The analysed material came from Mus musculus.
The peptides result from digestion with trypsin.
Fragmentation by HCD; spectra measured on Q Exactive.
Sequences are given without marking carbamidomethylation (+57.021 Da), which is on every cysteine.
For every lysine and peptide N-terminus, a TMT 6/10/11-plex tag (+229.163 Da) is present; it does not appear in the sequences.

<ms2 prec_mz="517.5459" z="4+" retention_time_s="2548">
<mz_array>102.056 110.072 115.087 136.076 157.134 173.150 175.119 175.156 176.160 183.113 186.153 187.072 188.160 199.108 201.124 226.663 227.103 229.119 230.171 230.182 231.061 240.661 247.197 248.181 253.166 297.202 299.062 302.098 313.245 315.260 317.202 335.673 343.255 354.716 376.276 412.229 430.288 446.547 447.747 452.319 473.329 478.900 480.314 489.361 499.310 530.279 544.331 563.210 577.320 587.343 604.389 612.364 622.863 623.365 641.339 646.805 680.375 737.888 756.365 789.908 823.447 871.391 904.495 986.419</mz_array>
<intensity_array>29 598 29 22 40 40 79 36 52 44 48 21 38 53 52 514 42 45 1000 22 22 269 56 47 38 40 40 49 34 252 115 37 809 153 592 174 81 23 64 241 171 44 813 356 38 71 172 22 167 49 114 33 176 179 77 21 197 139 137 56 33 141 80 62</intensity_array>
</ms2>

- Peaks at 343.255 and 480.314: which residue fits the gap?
  Gap of 137.059 observed, consistent with residue mass 137.059 for histidine (H).

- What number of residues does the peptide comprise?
  A total of 14 residues.

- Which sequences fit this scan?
  LHLDDALRGQDDLK
Est. probability: 99%

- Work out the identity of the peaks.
  Imm-H	110.072
internal DA	187.072
internal LD-CO	201.124
internal LD	229.119
tag ion	230.171
internal DD	231.061
b2 2+	240.661
b3 2+	297.202
internal DDA	302.098
a1	315.260
b1	343.255
b4 2+	354.716
y1	376.276
b5 2+	412.229
b6 2+	447.747
a2	452.319
b2	480.314
y2	489.361
y8 2+	587.343
y3	604.389
y9 2+	622.863
y9 2+ 13C	623.365
y10 2+	680.375
y11 2+	737.888
b12 2+	789.908
b5	823.447
y6	904.495

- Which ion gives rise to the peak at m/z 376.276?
  m/z 376.276 is labelled y1, which refers to the last residue (K), charge 1+.